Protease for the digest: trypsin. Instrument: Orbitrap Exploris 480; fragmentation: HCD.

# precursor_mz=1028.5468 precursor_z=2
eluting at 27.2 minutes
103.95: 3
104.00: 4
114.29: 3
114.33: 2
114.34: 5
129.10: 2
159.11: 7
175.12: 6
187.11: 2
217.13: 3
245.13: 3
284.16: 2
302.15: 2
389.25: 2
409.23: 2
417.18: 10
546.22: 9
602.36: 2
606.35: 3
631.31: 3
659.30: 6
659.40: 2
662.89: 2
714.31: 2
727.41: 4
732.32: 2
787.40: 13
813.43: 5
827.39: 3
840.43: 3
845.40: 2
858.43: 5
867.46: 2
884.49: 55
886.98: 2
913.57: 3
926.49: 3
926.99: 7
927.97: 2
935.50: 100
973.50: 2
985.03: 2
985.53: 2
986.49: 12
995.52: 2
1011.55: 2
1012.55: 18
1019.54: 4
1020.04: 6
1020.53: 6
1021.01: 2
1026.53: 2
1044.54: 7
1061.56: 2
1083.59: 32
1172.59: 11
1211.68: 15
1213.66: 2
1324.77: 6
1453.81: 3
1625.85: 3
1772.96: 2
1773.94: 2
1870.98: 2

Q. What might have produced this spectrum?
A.
1. SVPFGDELKAQPQGGGVTLR, probability 99%

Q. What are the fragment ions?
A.
935.50 → y18^2
884.49 → y9
1083.59 → y11
1012.55 → y10
1211.68 → y12
1172.59 → b11
417.18 → int(PFGD)
546.22 → int(PFGDE)
926.99 → y18-NH3^2
159.11 → a2
1044.54 → b10
659.30 → int(PFGDEL)
1324.77 → y13
1020.04 → parent-NH3^2
175.12 → y1
813.43 → y16^2
727.41 → y14^2
1019.54 → parent-H2O^2
1453.81 → y14
217.13 → int(PF-CO)
827.39 → b8-H2O
926.49 → y18-H2O^2
1625.85 → y16
245.13 → int(PF)
606.35 → y12^2
389.25 → y3
714.31 → b7-H2O
1026.53 → b10-H2O
995.52 → y10-NH3
845.40 → b8
985.53 → y19^2+i
662.89 → y13^2
187.11 → b2
602.36 → y6
302.15 → int(PFG)
732.32 → b7
867.46 → y9-NH3
973.50 → b9
886.98 → y17^2
284.16 → b3
985.03 → y19^2

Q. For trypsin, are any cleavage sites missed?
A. The enzyme failed to cut after K9, giving a count of 1.

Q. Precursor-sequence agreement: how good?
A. Error in ppm: +2.0 (calculated m/z 1028.5447).

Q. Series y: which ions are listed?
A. y1, y3, y6, y9, y10, y11, y12, y13, y14, y16, y17, y18 and y19.